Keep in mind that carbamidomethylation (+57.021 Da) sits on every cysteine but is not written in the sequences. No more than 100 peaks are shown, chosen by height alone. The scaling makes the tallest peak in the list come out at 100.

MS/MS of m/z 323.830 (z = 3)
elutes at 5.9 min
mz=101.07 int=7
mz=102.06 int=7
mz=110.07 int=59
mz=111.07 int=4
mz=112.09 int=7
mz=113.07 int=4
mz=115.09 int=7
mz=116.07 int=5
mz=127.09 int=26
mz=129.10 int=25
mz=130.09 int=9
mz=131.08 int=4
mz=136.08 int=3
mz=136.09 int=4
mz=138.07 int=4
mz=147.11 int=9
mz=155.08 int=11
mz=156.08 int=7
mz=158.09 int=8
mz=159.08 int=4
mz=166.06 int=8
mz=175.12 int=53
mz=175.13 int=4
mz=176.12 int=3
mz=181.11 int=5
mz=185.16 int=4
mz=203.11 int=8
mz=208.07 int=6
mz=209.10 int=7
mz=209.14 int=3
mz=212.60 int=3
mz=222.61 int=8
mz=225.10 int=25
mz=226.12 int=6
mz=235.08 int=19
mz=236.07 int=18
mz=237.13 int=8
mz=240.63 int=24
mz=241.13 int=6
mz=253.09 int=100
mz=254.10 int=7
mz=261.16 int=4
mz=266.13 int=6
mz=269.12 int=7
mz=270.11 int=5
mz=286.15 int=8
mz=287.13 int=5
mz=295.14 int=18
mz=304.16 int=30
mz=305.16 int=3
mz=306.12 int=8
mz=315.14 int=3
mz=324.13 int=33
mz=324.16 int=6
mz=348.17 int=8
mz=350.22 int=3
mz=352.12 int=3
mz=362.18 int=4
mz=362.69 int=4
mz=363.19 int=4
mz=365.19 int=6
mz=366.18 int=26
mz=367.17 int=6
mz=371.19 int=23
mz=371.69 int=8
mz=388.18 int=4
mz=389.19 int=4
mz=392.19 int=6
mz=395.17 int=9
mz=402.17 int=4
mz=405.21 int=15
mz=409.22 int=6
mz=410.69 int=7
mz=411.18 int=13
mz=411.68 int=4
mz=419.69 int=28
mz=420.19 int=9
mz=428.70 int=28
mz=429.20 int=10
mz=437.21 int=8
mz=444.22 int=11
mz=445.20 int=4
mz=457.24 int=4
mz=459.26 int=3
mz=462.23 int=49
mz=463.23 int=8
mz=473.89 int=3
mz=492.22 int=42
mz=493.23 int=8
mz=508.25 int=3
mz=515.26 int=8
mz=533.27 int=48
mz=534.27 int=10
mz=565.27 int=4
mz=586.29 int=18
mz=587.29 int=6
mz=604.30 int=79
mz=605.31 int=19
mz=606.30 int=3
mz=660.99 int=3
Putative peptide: LDHAAGTER
Chance of being right: 99%
Calculated mass: 968.4676 Da; Bond coverage: 8 of 8; Measured neutral mass: 968.468 Da; Residues whose order the peaks leave open: none
Interpreted peaks: 175.12: y1, 304.16: y2, 405.21: y3, 203.11: y3++, 462.23: y4, 533.27: y5, 604.30: y6, 371.19: y7++, 428.70: y8++, 366.18: b3, 437.21: b4, 508.25: b5, 565.27: b6, 158.09: y1-NH3, 286.15: y2-H2O, 287.13: y2-NH3, 388.18: y3-NH3, 444.22: y4-H2O, 445.20: y4-NH3, 222.61: y4-H2O++, 515.26: y5-H2O, 586.29: y6-H2O, 362.18: y7-H2O++, 419.69: y8-H2O++, 348.17: b3-H2O, 409.22: a4, 131.08: int GT-CO, 159.08: int GT, 181.11: int HA-CO, 209.10: int HA, 225.10: int DH-CO, 253.09: int DH, 324.13: int DHA, 395.17: int DHAA, 102.06: imm(E), 110.07: imm(H), 112.09: imm(R-NH3), 111.07: imm(H) isotope, 176.12: y1 isotope, 254.10: int DH isotope, 305.16: y2 isotope, 371.69: y7++ isotope, 420.19: y8-H2O++ isotope, 429.20: y8++ isotope, 463.23: y4 isotope, 534.27: y5 isotope, 605.31: y6 isotope

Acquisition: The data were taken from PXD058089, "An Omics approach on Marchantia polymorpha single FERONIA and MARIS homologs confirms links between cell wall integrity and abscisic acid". The sample analysed here came from Marchantia polymorpha. Sample details: run type: fraction series; material: thallus with rhizoids; pooled conditions: Tak-1, Tak-2, Mpfer-1, Mpmri-1; extract: strong cation exchange fractionation; fraction: SCX fraction 8. Proteolytic enzyme: trypsin. These are HCD spectra acquired on Q Exactive Plus.